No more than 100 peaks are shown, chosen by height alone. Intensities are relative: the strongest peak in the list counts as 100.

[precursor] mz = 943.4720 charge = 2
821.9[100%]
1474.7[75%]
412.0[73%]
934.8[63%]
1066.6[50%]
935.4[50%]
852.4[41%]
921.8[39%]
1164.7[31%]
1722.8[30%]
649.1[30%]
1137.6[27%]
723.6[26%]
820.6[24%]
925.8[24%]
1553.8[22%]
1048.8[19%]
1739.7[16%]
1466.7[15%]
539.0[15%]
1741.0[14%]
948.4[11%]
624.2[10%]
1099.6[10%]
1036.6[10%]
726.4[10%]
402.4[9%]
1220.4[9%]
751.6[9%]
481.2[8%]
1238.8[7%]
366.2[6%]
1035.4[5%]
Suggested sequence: AGDPAPDVELTATDLSSVK
Chance of being right: 99%
Not ruled out: none close
Elemental formula: C80H132N20O32
Calculated mass: 1884.9317 Da
Mass error: -1.2 ppm
Explained intensity: 74%
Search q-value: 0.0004
Taxon: Desulfococcus multivorans
Neutral mass: 1884.929 Da
Order not fixed by the main ion series: A1-D3, P4-A5, P6-D7, D14-L15, S17-V18
Assignments: b5 at 412.0, a6 at 481.2, b7 at 624.2, b8 at 723.6, y8 at 820.6, y16++ at 821.9, b9 at 852.4, y9 at 921.8, precursor-H2O++ at 934.8, precursor-NH3++ at 935.4, b11 at 1066.6, b12 at 1137.6, b13-H2O at 1220.4, b13 at 1238.8, b15 at 1466.7, y14 at 1474.7, b16 at 1553.8, b18 at 1739.7

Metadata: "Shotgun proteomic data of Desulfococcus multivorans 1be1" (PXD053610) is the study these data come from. The material is from Desulfococcus multivorans DSM 2059. Sample conditions: strain: 1be1 (DSM 2059); material: cells; extract: whole-cell lysate, tryptic digest (soluble proteins, shotgun). Digestion: trypsin. For these measurements the instrument was Bruker Daltonics amaZon series. MS2 resolution: low (0.5 m/z tolerance).